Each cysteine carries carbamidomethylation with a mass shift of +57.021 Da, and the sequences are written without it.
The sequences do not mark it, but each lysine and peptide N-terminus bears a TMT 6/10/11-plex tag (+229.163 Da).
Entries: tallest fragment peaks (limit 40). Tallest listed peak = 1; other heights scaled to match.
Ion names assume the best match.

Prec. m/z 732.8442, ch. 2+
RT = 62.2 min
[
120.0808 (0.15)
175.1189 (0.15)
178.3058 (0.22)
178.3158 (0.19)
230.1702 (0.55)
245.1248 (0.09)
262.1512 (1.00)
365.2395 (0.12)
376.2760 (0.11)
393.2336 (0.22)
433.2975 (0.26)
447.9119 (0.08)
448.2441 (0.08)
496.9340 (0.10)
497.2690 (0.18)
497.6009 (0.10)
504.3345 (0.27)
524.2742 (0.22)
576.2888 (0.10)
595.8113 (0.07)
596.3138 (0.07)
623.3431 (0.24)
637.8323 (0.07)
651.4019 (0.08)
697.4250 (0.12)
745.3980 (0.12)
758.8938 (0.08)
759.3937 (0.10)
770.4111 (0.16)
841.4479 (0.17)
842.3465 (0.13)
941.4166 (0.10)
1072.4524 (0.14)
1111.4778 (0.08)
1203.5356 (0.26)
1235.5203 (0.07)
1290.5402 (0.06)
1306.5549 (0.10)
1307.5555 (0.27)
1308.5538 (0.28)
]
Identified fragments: {"175.1189": "y1 +R", "262.1512": "y2 +S", "842.3465": "y7", "941.4166": "y8 +V", "1072.4524": "y9 +M", "393.2336": "b1 +Y", "524.2742": "b2 +M", "623.3431": "b3 +V", "770.4111": "b4 +F", "841.4479": "b5 +A", "1203.5356": "b8 +CSD", "245.1248": "y2-NH3", "365.2395": "a1", "120.0808": "F immonium", "230.1702": "tag ion"}
Best hit: YMVFACSDSR
Estimated confidence: high, 99%
PTMs: only the fixed ones | Bonds covered: 7 of 9 | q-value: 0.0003 | Neutral mass: 1463.674 Da

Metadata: Derived from Arabidopsis thaliana. Sample conditions: strain: Col-4; material: seedlings; genotype: wild type; medium: half-strength Murashige and Skoog, 1% sucrose, agar; fraction: 5. Proteolysis: trypsin. Run on Orbitrap Fusion Lumos, fragmented with HCD.